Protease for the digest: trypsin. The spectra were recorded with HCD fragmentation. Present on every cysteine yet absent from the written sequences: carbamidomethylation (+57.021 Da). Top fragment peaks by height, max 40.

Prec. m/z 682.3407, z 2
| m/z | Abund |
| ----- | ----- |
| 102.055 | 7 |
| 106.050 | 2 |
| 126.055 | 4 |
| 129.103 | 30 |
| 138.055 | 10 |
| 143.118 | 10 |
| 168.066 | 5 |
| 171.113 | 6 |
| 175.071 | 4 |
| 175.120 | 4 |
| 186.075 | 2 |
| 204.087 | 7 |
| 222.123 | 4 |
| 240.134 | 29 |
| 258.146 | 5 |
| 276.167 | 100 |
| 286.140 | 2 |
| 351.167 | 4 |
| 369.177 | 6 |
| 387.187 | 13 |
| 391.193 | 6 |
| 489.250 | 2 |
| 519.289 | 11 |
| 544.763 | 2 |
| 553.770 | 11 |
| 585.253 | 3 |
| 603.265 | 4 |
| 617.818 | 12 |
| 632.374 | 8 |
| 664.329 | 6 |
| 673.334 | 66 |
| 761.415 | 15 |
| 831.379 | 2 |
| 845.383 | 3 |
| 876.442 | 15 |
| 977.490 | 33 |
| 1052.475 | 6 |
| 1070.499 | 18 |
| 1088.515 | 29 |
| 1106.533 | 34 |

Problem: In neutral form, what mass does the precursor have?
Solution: Neutral mass: 1362.667 Da; formula: (m/z − 1.00728) × 2.

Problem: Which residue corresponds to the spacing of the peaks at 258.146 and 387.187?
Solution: The step is 129.041; glutamine (Q) with deamidation has residue mass 129.043 and matches it.

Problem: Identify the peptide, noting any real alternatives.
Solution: EKQ[Deamidated]TDEIKDTR
Confidence: 0.99

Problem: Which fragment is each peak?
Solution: {"y1": 175.120, "y2": 276.167, "y3": 391.193, "y4": 519.289, "y5": 632.374, "y6": 761.415, "y7": 876.442, "y8": 977.490, "y8++": 489.250, "y9": 1106.533, "y9++": 553.770, "y10++": 617.818, "b2": 258.146, "b3": 387.187, "b5": 603.265, "b7": 845.383, "b9": 1088.515, "b9++": 544.763, "b2-H2O": 240.134, "b3-H2O": 369.177, "b5-H2O": 585.253, "b9-H2O": 1070.499, "a1": 102.055, "precursor-H2O++": 673.334}